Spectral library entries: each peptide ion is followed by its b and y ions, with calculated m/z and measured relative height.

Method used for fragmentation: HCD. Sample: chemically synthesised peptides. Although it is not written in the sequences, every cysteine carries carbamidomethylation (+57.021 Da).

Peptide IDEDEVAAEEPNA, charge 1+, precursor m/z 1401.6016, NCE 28
204.098 11 y2+
229.118 6 b2+
301.151 100 y3+
358.161 9 b3+
430.193 16 y4+
473.188 22 b4+
602.230 30 b5+
630.273 7 y6+
701.310 62 y7+
772.336 36 b7+
843.373 36 b8+
972.416 42 b9+
1101.458 31 b10+

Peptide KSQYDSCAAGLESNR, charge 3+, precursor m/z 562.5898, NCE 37
175.119 13 y1+
216.134 2 b2+
289.162 4 y2+
309.664 2 y5++
311.645 6 b5++
344.193 6 b3+
355.161 3 b6++
376.194 41 y3+
470.695 1 b8++
505.237 67 y4+
507.256 8 b4+
618.321 21 y5+
622.283 16 b5+
675.342 100 y6+
709.315 9 b6+
746.379 45 y7+
779.334 9 y14++
817.416 15 y8+
869.346 16 b7+
940.383 15 b8+
977.447 1 y9+
1011.420 2 b9+
1068.442 8 b10+

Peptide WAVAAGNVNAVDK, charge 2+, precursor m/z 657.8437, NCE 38
147.113 11 y1+
258.124 100 b2+
262.140 19 y2+
357.192 16 b3+
361.208 10 y3+
428.229 4 b4+
432.245 14 y4+
499.266 2 b5+
546.288 18 y5+
645.357 6 y6+
759.400 3 y7+
816.421 12 y8+
887.458 12 y9+
958.495 14 y10+
1057.564 6 y11+
1128.601 3 y12+

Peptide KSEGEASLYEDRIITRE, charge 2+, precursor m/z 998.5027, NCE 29
216.134 6 b2+
304.162 6 y2+
345.177 6 b3+
405.209 11 y3+
518.293 10 y4+
531.241 16 b5+
602.278 14 b6+
631.377 13 y5+
689.310 7 b7+
697.867 5 y11++
733.386 55 y12++
787.478 79 y6+
796.402 5 b14++
797.907 9 y13++
802.394 12 b8+
826.418 100 y14++
890.939 12 y15++
902.505 16 y7+
924.976 63 b16++
965.457 9 b9+
1094.500 13 b10+
1209.527 36 b11+

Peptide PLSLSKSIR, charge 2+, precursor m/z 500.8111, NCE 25
175.119 6 y1+
211.144 42 b2+
288.203 2 y2+
298.176 17 b3+
375.235 9 y3+
395.743 44 y7++
411.260 5 b4+
452.285 31 y8++
498.292 4 b5+
503.330 12 y4+
590.362 30 y5+
626.387 3 b6+
703.446 16 y6+
790.478 100 y7+
826.503 1 b8+
903.562 14 y8+

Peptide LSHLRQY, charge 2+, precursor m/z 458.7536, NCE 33
182.081 10 y1+
201.123 7 b2+
304.187 3 b5++
310.140 3 y2+
338.182 11 b3+
358.696 100 y5++
368.217 5 b6++
402.212 56 y6++
451.266 3 b4+
466.241 29 y3+
579.325 84 y4+
607.367 2 b5+
716.384 42 y5+
803.416 41 y6+

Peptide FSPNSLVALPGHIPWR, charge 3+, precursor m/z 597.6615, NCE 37
175.119 12 y1+
235.108 10 b2+
354.701 13 y5++
361.198 2 y2+
383.211 6 y6++
431.738 44 y7++
458.251 69 y3+
488.280 6 y8++
523.798 3 y9++
571.335 19 y4+
573.333 4 y10++
673.391 1 y12++
708.394 8 y5+
765.415 15 y6+
862.468 100 y7+
975.552 12 y8+
1026.562 2 b10+
1046.589 25 y9+
1145.658 12 y10+
1258.742 2 y11+
1345.774 2 y12+

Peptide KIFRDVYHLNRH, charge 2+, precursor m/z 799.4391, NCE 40
156.077 100 y1+
242.186 7 b2+
312.178 6 y2+
426.221 8 y3+
530.290 45 b8++
539.305 21 y4+
545.356 11 b4+
586.832 18 b9++
643.854 11 b10++
660.383 35 b5+
676.364 12 y5+
678.850 5 y10++
721.904 20 b11++
759.451 7 b6+
839.427 15 y6+
922.515 25 b7+
938.495 19 y7+
1053.522 14 y8+
1059.573 20 b8+
1172.657 11 b9+
1286.700 12 b10+

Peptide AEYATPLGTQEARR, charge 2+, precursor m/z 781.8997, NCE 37
175.119 67 y1+
201.087 80 b2+
364.150 91 b3+
402.257 18 y3+
409.217 9 y7++
435.187 22 b4+
465.759 5 y8++
514.286 100 y9++
531.300 4 y4+
536.235 7 b5+
564.810 18 y10++
600.328 16 y11++
659.358 4 y5+
681.860 56 y12++
746.372 7 b7+
817.427 18 y7+
930.512 5 y8+
1027.564 60 y9+
1128.612 13 y10+
1199.649 5 y11+
1388.680 5 b13+

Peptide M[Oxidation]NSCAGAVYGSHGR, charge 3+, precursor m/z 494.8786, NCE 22
185.103 1 y3++
228.619 2 y4++
232.140 4 y2+
257.130 9 y5++
262.086 32 b2+
338.662 54 y6++
349.118 9 b3+
369.199 5 y3+
388.196 24 y7++
423.714 6 y8++
452.225 40 y9++
456.231 9 y4+
487.744 39 y10++
509.148 2 b4+
513.253 54 y5+
567.759 46 y11++
580.185 2 b5+
611.275 100 y12++
626.248 2 b12++
637.207 6 b6+
668.297 30 y13++
676.316 65 y6+
708.244 29 b7+
775.385 10 y7+
807.312 21 b8+
846.422 2 y8+
903.443 4 y9+
974.480 1 y10+

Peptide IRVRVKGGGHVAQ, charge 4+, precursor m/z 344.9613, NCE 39
147.076 43 y1+
218.114 7 y2+
263.185 35 b4++
270.192 23 b2+
270.520 2 b7+++
312.719 3 b5++
354.221 77 b10+++
369.261 5 b3+
376.766 8 b6++
405.277 3 b7++
433.788 10 b8++
462.299 48 b9++
525.362 3 b4+
530.828 100 b10++
624.430 15 b5+
923.590 32 b9+

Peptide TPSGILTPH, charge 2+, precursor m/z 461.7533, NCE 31
156.077 33 y1+
199.108 24 b2+
253.130 100 y2+
354.177 6 y3+
411.229 37 y8++
467.261 10 y4+
569.329 9 b6+
637.367 15 y6+
724.399 29 y7+

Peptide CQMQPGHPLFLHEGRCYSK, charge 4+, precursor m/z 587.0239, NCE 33
147.113 15 y1+
199.108 2 y3++
234.145 4 y2+
289.096 40 b2+
385.684 7 y6++
420.137 9 b3+
502.922 13 y12+++
518.735 19 y8++
548.196 6 b4+
548.609 10 y13+++
575.277 10 y9++
599.967 32 y15+++
648.811 24 y10++
705.353 17 y11++
753.880 100 y12++
770.361 17 y6+
822.409 8 y13++
850.920 8 y14++
899.446 61 y15++
1036.463 18 y8+
1149.547 3 y9+
1296.615 6 y10+
1506.752 3 y12+

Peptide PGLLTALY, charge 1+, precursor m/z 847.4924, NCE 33
155.081 22 b2+
268.166 100 b3+
295.165 9 y2+
381.250 43 b4+
482.297 17 b5+
553.334 49 b6+
666.419 22 b7+